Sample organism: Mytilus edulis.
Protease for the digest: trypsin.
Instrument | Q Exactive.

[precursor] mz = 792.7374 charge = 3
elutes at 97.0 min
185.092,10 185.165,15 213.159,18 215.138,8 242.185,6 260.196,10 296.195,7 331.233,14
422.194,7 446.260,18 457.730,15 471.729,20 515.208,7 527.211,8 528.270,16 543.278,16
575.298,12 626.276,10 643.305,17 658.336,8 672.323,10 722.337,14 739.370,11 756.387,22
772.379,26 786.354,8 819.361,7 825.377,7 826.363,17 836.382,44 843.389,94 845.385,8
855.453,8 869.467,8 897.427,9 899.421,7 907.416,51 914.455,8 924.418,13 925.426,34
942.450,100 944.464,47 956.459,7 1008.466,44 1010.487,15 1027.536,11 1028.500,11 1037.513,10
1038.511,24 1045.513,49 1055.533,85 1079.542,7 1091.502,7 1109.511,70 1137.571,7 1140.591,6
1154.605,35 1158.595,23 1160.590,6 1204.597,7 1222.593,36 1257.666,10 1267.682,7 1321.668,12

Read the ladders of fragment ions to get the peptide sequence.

Precursor (3+) at m/z 792.7374: neutral mass 2375.190 Da.

Take water plus a proton (19.018) as the start and read the y series from the C-terminus:
y2 260.196: +241.178 = perhaps K + L/I (order unknown)
y3 331.233: +71.037 = A
y4 446.260: +115.027 = D
y5 575.298: +129.038 = E
y6 722.337: +147.039 = M(+15.99)
y7 836.382: +114.045 = N
y8 907.416: +71.034 = A
y9 1008.466: +101.050 = T
y10 1109.511: +101.045 = T
y11 1222.593: +113.082 = L/I
y12 1321.668: +99.075 = V
From the last y ion up to MH+: 1054.53 = a stretch that the mass alone does not identify

b series, N-terminal residue first, counted from a proton (1.007):
b? 543.278: +542.271 = a stretch that the mass alone does not identify
b? 672.323: +129.045 = E
b? 786.354: +114.031 = N
b? 843.389: +57.035 = G
b? 942.450: +99.061 = V
b? 1055.533: +113.083 = L/I
b? 1154.605: +99.072 = V
b? 1267.682: +113.077 = L/I

Reading, N- to C-terminus: [542.271]ENGVLVLTTANM(ox)EDA[241.178] (unresolved stretches are given as masses). Any L could be I.

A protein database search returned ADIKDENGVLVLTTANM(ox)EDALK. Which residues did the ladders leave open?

542.271: ADIKD, 542.270 by calculation
241.178: LK, 241.179 by calculation
Whole peptide: calculated 2375.189 Da, measured 2375.190.

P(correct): 0.99
Marked peaks: 260.196: y2 +LK, 331.233: y3 +A, 446.260: y4 +D, 575.298: y5 +E, 722.337: y6 +M(ox), 836.382: y7 +N, 907.416: y8 +A, 1008.466: y9 +T, 1109.511: y10 +T, 1222.593: y11 +L, 1321.668: y12 +V, 543.278: b5, 672.323: b6 +E, 786.354: b7 +N, 843.389: b8 +G, 422.194: b8++, 942.450: b9 +V, 471.729: b9++, 1055.533: b10 +L, 528.270: b10++, 1154.605: b11 +V, 1267.682: b12 +L, 242.185: y2-H2O, 658.336: y6-CH4SO, 772.379: y7-CH4SO, 819.361: y7-NH3, 944.464: y9-CH4SO, 1045.513: y10-CH4SO, 1091.502: y10-H2O, 1158.595: y11-CH4SO, 1204.597: y11-H2O, 1257.666: y12-CH4SO, 825.377: b8-H2O, 826.363: b8-NH3, 925.426: b9-NH3, 1037.513: b10-H2O, 1038.511: b10-NH3, 1137.571: b11-NH3, 914.455: a9, 1027.536: a10, 185.165: internal VL-CO, 213.159: internal VL, 215.138: internal LT